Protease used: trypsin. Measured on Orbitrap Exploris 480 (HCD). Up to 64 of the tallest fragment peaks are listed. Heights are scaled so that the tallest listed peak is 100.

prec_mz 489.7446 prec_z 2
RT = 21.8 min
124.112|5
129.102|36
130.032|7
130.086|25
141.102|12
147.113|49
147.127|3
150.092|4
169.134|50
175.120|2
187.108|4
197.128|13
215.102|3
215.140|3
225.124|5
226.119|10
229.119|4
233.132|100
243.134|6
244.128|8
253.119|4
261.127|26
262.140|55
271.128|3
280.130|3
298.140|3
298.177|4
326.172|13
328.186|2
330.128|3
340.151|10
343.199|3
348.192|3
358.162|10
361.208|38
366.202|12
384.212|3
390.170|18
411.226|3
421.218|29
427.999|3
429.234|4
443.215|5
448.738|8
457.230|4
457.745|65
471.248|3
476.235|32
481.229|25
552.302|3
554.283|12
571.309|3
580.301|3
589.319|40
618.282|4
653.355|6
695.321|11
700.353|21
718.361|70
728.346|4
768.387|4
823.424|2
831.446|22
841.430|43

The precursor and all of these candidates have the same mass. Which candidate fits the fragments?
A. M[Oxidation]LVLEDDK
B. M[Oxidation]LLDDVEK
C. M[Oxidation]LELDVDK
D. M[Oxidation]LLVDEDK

Which one? C, M[Oxidation]LELDVDK.

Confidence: 0.99
Fragment matches: 129.102 y1-H2O; 130.086 y1-NH3; 147.113 y1; 187.108 internal DV-CO; 197.128 b2-CH4SO; 215.102 internal DV; 215.140 internal LE-CO; 225.124 internal LE-H2O; 229.119 internal LD; 233.132 a2; 243.134 internal LE; 244.128 y2-H2O; 261.127 b2; 262.140 y2; 326.172 b3-CH4SO; 328.186 internal LDV; 330.128 internal DVD; 340.151 internal ELD-H2O; 343.199 y3-H2O; 358.162 internal ELD; 361.208 y3; 390.170 b3; 443.215 internal LDVD; 457.230 internal ELDV; 457.745 precursor-CH4SO++; 471.248 internal LELD; 476.235 y4; 481.229 precursor-NH3++; 554.283 b5-CH4SO; 571.309 y5-H2O; 589.319 y5; 618.282 b5; 653.355 b6-CH4SO; 700.353 y6-H2O; 718.361 y6; 831.446 y7